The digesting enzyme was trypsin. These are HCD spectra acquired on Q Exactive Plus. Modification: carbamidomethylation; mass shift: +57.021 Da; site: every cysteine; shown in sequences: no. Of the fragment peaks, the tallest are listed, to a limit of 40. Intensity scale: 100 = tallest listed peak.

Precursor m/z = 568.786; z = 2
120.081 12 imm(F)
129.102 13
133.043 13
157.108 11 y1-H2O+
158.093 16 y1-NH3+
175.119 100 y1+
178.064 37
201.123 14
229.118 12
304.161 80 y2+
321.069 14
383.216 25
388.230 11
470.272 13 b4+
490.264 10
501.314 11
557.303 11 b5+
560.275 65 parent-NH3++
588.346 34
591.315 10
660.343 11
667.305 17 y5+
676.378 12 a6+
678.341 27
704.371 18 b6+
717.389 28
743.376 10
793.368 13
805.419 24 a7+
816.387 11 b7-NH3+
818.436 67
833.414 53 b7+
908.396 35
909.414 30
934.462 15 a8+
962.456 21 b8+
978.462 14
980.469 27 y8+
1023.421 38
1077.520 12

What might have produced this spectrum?
RALESFEER
Confidence: 99%
Alternative assignments: none close

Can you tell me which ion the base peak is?
Peak at m/z 175.119, assigned y1+: the last residue (R), charge 1+.

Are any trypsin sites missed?
No cut occurred after R1, so the count is 1.

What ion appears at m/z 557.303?
Peak m/z 557.303 -> b5+: the first 5 residues (RALES), charge 1+.

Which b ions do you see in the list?
b4, b5, b6, b7 and b8.